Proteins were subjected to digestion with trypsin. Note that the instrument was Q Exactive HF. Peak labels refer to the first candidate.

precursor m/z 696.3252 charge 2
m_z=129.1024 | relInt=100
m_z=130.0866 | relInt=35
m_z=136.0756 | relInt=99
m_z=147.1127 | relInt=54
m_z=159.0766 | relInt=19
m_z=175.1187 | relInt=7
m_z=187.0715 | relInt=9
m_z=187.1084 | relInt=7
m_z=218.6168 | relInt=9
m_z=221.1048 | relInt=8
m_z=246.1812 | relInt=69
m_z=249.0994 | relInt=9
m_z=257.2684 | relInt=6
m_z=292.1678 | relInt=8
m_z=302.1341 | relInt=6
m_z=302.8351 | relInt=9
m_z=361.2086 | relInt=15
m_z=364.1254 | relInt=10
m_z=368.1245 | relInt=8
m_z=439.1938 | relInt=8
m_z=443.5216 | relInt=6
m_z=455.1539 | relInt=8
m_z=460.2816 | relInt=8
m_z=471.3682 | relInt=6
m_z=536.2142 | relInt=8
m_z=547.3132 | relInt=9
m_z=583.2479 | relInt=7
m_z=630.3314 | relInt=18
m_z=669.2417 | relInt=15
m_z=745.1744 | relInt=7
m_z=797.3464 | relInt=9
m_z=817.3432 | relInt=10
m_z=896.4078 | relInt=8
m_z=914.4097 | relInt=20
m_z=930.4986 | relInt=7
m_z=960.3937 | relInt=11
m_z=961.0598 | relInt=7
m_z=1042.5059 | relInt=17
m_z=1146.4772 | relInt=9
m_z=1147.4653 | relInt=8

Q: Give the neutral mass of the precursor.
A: Evaluating 2 × (m/z − 1.00728) gives 1390.636 Da.

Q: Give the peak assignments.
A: 147.1127 (y1 +K), 246.1812 (y2 +V), 361.2086 (y3 +D), 460.2816 (y4 +V), 547.3132 (y5 +S), 914.4097 (y8 +DDH), 1042.5059 (y9 +K), 187.0715 (b2 +DA), 1146.4772 (b10), 129.1024 (y1-H2O), 130.0866 (y1-NH3), 896.4078 (y8-H2O), 159.0766 (a2), 187.1084 (int SV), 292.1678 (int YK), 302.1341 (int SVD), 439.1938 (int DHSV), 455.1539 (int DDHS), 136.0756 (immonium Y)

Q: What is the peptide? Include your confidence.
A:
1. DAYKDDHSVDVK	firm

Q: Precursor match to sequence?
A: The calculated m/z equals 696.3255; accordingly, the error equals -0.4 ppm.